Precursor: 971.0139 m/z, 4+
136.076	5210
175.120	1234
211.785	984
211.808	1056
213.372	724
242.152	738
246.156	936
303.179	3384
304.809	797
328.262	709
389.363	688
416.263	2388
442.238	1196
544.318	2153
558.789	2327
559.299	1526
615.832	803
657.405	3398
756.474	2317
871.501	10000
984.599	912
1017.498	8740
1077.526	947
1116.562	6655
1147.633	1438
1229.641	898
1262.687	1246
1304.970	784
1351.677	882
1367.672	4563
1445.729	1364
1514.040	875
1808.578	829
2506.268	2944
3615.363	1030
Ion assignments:
y1	175.120
y2	246.156
y3	303.179
y4	416.263
y5	544.318
y6	657.405
y7	756.474
y8	871.501
y9	984.599
y10	1147.633
y11	1262.687
b4	442.238
b9	1017.498
b10	1116.562
b10++	558.789
b11	1229.641
b13	1445.729
b23	2506.268
internal IQ	242.152
imm(Y)	136.076
ID: RVADEFDLAVISEIVTPAHIEEALDYIDVIQIGAR [0.99]
Chemical formula: C174H278N44O56
Precursor error: +0.2 ppm
Share of listed intensity explained: 78%
Bond coverage: 17 of 34
Source protein: Protein AroA(G) (aroA, P39912)
Residues: 176-210
Taxon: Bacillus subtilis
Neutral mass: 3880.026 Da
Order not shown by the fragments: R1-D4, E5-A9, S12-E13, I14-A23

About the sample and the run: The sample is from Bacillus subtilis subsp. subtilis str. 168. The sample: strain: 168. Protease: trypsin. Instrument | Q Exactive.